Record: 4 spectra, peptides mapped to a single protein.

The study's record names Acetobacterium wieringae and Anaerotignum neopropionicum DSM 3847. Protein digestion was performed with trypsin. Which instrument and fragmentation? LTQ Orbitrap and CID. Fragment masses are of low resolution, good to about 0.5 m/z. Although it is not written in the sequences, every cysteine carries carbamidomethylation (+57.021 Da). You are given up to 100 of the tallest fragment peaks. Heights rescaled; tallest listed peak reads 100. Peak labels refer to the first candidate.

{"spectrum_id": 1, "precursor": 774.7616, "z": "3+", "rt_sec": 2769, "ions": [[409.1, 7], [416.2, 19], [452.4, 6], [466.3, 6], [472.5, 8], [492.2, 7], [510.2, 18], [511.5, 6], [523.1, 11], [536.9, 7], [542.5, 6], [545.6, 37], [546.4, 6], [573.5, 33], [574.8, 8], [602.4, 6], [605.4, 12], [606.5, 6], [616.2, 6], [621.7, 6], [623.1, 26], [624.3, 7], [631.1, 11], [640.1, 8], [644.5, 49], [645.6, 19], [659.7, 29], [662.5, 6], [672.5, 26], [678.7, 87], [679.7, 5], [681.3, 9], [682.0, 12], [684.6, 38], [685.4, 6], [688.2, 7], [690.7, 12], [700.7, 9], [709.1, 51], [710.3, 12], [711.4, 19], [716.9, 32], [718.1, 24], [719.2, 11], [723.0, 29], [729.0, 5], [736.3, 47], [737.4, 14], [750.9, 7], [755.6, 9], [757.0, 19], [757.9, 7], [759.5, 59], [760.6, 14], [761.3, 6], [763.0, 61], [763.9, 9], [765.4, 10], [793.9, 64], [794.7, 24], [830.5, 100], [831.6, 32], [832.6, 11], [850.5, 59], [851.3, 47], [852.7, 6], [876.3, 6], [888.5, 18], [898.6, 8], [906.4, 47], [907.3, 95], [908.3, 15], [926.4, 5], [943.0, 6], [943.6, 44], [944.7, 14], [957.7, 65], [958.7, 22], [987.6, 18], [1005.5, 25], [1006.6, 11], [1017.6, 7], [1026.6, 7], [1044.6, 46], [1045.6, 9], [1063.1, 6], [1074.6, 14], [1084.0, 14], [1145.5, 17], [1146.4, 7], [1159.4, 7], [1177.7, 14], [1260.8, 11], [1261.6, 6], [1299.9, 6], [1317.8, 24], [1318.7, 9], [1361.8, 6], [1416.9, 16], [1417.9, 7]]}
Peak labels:
830.5 y7
907.3 y17++
957.7 y18++
793.9 y15++
850.5 y16++
759.5 y6
709.1 y13++
644.5 y5
736.3 b7
906.4 b9
1044.6 y9
943.6 y8
684.6 y19+++
545.6 y4
573.5 y10++
716.9 b21+++
831.6 y7 isotope
659.7 y12++
723.0 y20+++
1005.5 b10
1317.8 y12
416.2 y3
645.6 y5 isotope
987.6 b10-H2O
510.2 b5
888.5 b9-H2O
1145.5 y10
1416.9 y13
1177.7 b12
944.7 y8 isotope
1084.0 y20++
737.4 b7 isotope
760.6 y6 isotope
1074.6 b21++ or y20-H2O++
605.4 b6-H2O or y17+++
690.7 b14++
631.1 y11++ or b13-H2O++
1260.8 y11
523.1 y9++ or b11-H2O++
1006.6 b10 isotope
765.4 y14++ or a8
1318.7 y12 isotope
1045.6 y9 isotope
472.5 y8++
640.1 b13++
1417.9 y13 isotope
409.1 b4
1146.4 y10 isotope
546.4 y4 isotope
1361.8 b14-H2O
Peptide candidates: {"GVDHTILGIVGDTTLADVEKIR": "confident, 99%"}

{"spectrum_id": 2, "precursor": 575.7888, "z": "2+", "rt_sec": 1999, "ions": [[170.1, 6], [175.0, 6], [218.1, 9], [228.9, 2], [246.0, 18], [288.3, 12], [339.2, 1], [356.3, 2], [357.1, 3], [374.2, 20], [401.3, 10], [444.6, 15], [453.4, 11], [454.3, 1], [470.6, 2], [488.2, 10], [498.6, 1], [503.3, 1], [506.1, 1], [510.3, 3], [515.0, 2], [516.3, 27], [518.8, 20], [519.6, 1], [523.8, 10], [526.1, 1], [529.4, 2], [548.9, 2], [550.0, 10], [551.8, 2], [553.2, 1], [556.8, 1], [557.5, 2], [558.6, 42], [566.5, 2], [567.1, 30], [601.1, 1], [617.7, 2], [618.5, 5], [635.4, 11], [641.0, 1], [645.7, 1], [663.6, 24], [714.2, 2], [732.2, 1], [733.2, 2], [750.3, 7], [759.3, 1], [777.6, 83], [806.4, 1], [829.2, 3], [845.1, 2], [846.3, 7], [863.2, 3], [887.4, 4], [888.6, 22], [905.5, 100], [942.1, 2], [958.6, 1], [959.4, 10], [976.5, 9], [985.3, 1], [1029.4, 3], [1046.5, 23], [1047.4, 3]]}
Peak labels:
905.5 y7
777.6 y6
567.1 prec-H2O++
516.3 y4
663.6 y5
518.8 y8++
374.2 b3
246.0 b2
288.3 y2
453.4 y7++
635.4 b5
401.3 y3
488.2 b4
959.4 b8-NH3
218.1 a2
976.5 b8
846.3 b7-NH3
750.3 b6
175.0 y1
887.4 y7-H2O
357.1 b3-NH3
356.3 b3-H2O
Peptide candidates: {"NMQNFDLLR": "confident, 99%"}

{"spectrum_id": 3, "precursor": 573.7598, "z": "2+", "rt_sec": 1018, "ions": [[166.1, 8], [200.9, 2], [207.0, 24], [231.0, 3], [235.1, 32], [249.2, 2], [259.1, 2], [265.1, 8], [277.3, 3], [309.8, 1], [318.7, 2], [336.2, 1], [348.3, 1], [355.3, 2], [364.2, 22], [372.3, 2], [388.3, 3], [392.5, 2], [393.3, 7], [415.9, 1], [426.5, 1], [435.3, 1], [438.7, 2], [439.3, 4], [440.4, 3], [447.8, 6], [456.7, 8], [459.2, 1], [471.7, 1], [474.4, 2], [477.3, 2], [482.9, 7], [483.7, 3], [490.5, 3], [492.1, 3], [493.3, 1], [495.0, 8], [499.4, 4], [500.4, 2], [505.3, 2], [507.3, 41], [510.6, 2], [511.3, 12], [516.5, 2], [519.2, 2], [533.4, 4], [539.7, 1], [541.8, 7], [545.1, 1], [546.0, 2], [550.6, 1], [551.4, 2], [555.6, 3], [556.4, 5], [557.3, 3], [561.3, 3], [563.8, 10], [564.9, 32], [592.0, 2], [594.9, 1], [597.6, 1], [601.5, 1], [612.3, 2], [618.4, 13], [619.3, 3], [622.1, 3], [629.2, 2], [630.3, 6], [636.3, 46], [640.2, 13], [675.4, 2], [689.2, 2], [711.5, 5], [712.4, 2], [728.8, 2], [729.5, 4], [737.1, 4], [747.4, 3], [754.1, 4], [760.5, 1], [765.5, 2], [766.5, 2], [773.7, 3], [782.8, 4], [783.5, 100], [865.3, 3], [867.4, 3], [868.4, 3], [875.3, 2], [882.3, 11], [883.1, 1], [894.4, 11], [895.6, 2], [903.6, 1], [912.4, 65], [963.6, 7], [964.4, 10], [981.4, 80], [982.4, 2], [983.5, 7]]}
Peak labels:
783.5 y6
981.4 b8
912.4 y7
636.3 y5
507.3 y4
235.1 b2
564.9 prec-H2O++
207.0 a2
364.2 b3
618.4 y5-H2O
640.2 b5
511.3 b4
882.3 b7
894.4 y7-H2O
964.4 b8-NH3
265.1 y2
456.7 y7++
166.1 y1
963.6 b8-H2O
983.5 y8
393.3 y3
865.3 b7-NH3
895.6 y7-H2O isotope
982.4 b8 isotope
Peptide candidates: {"YAEFENKVM(ox)": "confident, 99%"}

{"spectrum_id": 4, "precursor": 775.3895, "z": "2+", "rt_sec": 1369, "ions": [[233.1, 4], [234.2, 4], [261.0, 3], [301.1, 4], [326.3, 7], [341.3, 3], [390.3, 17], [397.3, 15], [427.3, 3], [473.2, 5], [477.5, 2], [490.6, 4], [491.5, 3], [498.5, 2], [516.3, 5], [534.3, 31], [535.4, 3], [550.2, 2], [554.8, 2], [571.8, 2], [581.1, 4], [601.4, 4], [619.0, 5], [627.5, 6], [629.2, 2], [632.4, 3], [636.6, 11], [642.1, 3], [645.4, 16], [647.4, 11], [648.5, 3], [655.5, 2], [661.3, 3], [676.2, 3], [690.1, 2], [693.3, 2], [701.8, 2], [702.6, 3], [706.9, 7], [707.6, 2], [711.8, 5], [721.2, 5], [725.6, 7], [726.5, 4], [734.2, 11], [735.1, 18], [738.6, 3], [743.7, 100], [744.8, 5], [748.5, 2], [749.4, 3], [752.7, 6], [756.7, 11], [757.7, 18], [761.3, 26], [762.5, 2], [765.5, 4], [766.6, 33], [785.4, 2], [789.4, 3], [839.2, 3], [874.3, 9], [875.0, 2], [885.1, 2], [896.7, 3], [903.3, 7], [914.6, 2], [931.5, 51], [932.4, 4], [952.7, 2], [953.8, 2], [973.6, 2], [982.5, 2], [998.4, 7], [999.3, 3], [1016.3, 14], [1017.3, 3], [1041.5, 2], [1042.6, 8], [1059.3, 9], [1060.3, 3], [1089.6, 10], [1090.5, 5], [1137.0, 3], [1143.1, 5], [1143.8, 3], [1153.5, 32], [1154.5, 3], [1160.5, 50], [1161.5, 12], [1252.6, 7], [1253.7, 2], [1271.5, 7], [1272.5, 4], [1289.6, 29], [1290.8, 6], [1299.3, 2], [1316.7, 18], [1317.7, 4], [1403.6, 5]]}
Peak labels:
931.5 y8
1160.5 y10
766.6 prec-H2O++
1153.5 b10
534.3 y4
1289.6 y11
761.3 y6
1316.7 b11
390.3 b3
645.4 y11++
397.3 y3
1016.3 b9
1161.5 y10 isotope
647.4 y5
636.6 y11-H2O++
874.3 y7
1059.3 y9
998.4 b9-H2O
903.3 b8
1290.8 y11 isotope
516.3 y4-H2O
473.2 b4-H2O
1403.6 b12
234.2 y2
233.1 a2
932.4 y8 isotope
1317.7 b11 isotope
676.2 b6
648.5 y5 isotope
1154.5 b10 isotope
261.0 b2
1060.3 y9 isotope
789.4 b7
535.4 y4 isotope
1017.3 b9 isotope
762.5 y6 isotope
1041.5 y9-H2O
Peptide candidates: {"M(ox)IETQGLNIHYSK": "confident, 99%"}

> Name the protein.
3-deoxy-7-phosphoheptulonate synthase (aroF, A0A1F2PIE3, Acetobacterium wieringae).

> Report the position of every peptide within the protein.
MIETQGLNIHYSK (20-32), GVDHTILGIVGDTTLADVEKIR (33-54), NMQNFDLLR (186-194), YAEFENKVM (328-336).

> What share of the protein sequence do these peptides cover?
They cover 53 of 336 residues (16%).